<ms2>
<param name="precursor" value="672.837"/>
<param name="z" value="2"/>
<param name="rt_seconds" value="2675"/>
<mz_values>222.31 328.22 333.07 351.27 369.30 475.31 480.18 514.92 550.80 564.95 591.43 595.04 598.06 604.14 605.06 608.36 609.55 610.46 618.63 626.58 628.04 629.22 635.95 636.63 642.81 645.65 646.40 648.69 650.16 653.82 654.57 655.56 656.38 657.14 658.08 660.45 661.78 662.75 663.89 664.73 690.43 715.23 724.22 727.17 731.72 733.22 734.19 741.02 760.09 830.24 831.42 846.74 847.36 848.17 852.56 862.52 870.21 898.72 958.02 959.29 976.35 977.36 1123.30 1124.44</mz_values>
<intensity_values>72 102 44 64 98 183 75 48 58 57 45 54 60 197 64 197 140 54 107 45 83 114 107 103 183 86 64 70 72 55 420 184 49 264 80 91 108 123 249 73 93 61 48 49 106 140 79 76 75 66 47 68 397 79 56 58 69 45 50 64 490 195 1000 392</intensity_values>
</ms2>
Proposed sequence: SK[Label:13C(6)]FENEEFFR[Label:13C(6)] (prob. 0.99)
Mods: a heavy SILAC label on K2 and a heavy SILAC label on R10
Intensity explained: 52%
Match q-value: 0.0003
Organism: Mus musculus
Residues whose order the peaks leave open: F9-R10
Identified fragments: y2 at 328.22 | y3 at 475.31 | y4 at 604.14 | y5 at 733.22 | y6 at 847.36 | y7 at 976.35 | y8 at 1123.30 | y9++ at 629.22 | b3 at 369.30 | b7 at 870.21 | y5-H2O at 715.23 | y6-NH3 at 830.24 | y7-NH3 at 959.29 | b3-H2O at 351.27 | b4-H2O at 480.18 | b6-NH3 at 724.22 | parent-H2O++ at 663.89 | y4 M+1 at 605.06 | y5 M+1 at 734.19 | y6 M+1 at 848.17 | y7 M+1 at 977.36 | y8 M+1 at 1124.44

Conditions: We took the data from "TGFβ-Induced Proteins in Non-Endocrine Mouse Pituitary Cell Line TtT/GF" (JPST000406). Biological source: Mus musculus. Recorded for this sample: strain: TtT/GF; material: cultured cells; silac mix: vehicle (light) and SB431542 TGFβ receptor I inhibitor (heavy); fraction: fraction 5. Protein cleavage by trypsin. Instrument used: LTQ Orbitrap. Fragments were measured at unit resolution, so match them within 0.5 m/z.